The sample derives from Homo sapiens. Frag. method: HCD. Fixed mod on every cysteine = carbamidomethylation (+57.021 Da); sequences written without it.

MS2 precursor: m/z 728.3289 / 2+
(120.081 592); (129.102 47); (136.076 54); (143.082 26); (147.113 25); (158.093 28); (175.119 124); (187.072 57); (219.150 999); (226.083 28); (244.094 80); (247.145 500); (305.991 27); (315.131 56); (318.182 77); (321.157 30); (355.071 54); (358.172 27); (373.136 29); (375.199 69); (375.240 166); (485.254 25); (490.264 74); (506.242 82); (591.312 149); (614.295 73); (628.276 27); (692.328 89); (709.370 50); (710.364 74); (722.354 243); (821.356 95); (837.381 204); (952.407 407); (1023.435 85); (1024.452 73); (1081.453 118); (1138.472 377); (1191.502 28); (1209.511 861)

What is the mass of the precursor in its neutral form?
Using (m/z − 1.00728) × 2, the mass is 1454.643 Da.

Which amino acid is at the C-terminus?
Arginine, R.

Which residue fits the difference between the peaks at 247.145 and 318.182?
Peak-to-peak difference 71.037; matches alanine (A), residue mass 71.037.

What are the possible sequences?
{"FVAGEDDMTDSLR": "99%"}

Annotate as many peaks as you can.
ion	m/z
immonium F	120.081
y(1)-NH3	158.093
y(1)	175.119
internal-GE	187.072
a(2)	219.150
b(2)	247.145
b(3)	318.182
internal-AGED	373.136
y(3)	375.240
y(4)	490.264
y(5)	591.312
y(6)	722.354
y(7)	837.381
y(8)	952.407
y(9)	1081.453
y(10)	1138.472
y(11)-H2O	1191.502
y(11)	1209.511